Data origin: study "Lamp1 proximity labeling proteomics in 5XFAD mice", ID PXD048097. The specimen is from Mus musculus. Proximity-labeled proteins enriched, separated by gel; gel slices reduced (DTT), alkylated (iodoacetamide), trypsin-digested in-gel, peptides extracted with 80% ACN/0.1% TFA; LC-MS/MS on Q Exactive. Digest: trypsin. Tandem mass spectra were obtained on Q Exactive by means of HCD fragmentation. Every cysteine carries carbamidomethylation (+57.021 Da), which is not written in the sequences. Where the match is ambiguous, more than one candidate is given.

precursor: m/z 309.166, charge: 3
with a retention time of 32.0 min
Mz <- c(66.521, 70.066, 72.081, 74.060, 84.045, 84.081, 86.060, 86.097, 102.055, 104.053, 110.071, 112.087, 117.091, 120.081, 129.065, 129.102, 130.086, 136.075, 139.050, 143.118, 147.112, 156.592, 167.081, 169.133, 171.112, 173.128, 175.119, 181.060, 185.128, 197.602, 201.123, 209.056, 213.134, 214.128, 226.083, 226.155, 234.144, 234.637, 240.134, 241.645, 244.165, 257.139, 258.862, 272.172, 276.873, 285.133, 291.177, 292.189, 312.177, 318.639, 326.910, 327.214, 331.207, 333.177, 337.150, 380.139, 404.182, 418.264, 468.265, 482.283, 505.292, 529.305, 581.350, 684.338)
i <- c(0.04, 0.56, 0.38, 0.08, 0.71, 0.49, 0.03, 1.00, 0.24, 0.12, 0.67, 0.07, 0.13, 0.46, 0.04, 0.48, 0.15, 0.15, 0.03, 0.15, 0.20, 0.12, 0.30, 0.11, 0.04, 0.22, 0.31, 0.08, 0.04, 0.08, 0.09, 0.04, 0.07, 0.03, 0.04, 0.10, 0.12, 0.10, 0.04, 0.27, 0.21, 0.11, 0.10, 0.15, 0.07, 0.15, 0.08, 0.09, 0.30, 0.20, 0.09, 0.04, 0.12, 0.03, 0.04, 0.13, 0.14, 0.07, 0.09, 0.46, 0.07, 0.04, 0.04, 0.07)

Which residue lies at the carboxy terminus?
Arginine, R.

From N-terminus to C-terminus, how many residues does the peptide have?
Its length is 8 residues.

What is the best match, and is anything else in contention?
ENTVGLHR - confident, 98%

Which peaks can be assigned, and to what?
175.119: y1; 312.177: y2; 156.592: y2++; 213.134: y3++; 482.283: y4; 241.645: y4++; 581.350: y5; 291.177: y5++; 226.083: b2-H2O; 102.055: a1; 72.081: imm. V; 74.060: imm. T; 84.045: imm. E-H2O; 86.097: imm. L/I; 110.071: imm. H; 112.087: imm. R-NH3

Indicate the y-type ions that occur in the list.
y1, y2, y3, y4 and y5.

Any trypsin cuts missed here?
It has none.

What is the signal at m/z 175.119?
m/z 175.119 = y1; the last residue (R), charge 1+.

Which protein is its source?
Mitochondrial-processing peptidase subunit alpha (Pmpca, Q9DC61), residues 215 to 222.